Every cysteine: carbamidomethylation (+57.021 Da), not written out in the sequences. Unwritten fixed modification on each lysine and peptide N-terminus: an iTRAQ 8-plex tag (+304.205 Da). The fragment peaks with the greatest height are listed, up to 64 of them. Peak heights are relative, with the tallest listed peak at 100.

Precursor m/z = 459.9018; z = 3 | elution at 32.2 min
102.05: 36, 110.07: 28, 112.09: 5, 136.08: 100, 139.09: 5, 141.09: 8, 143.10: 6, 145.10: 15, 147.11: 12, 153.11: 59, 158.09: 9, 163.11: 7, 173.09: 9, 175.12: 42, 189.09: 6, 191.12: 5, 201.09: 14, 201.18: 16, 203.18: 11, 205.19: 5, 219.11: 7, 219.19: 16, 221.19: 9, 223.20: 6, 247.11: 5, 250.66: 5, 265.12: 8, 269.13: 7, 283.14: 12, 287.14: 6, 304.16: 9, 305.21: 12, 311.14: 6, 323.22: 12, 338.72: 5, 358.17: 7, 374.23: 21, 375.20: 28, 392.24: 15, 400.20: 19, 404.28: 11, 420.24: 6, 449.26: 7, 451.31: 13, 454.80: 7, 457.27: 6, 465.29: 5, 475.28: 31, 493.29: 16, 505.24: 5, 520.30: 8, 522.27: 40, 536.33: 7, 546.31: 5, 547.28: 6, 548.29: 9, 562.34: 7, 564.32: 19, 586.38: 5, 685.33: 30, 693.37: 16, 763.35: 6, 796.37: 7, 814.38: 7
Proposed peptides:
* STAEYFAER, probability 99%
PTMs: only the fixed ones
Error: -3.1 ppm
Share of listed intensity explained: 56%
Backbone bonds with an ion: 8 of 8
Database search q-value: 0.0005
Residues whose order the peaks leave open: none
Marked peaks: 175.12 = y(1) | 304.16 = y(2) | 375.20 = y(3) | 522.27 = y(4) | 685.33 = y(5) | 814.38 = y(6) | 392.24 = b(1) | 493.29 = b(2) | 564.32 = b(3) | 693.37 = b(4) | 158.09 = y(1)-NH3 | 287.14 = y(2)-NH3 | 358.17 = y(3)-NH3 | 505.24 = y(4)-NH3 | 796.37 = y(6)-H2O | 475.28 = b(2)-H2O | 546.31 = b(3)-H2O | 465.29 = a(2) | 536.33 = a(3) | 173.09 = int TA | 191.12 = int FA-CO | 201.09 = int AE | 219.11 = int FA | 283.14 = int YF-CO | 311.14 = int YF | 102.05 = Imm-E | 112.09 = Imm-R-NH3 | 136.08 = Imm-Y

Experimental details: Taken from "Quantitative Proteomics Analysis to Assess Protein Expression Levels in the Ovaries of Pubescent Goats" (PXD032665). Sample from Capra hircus. Sample conditions: strain: Anhui white goat; material: ovary; itraq mix: prepubertal and pubertal ovaries. Enzyme used for proteolysis: trypsin. Measurements were performed with Q Exactive HF as the instrument.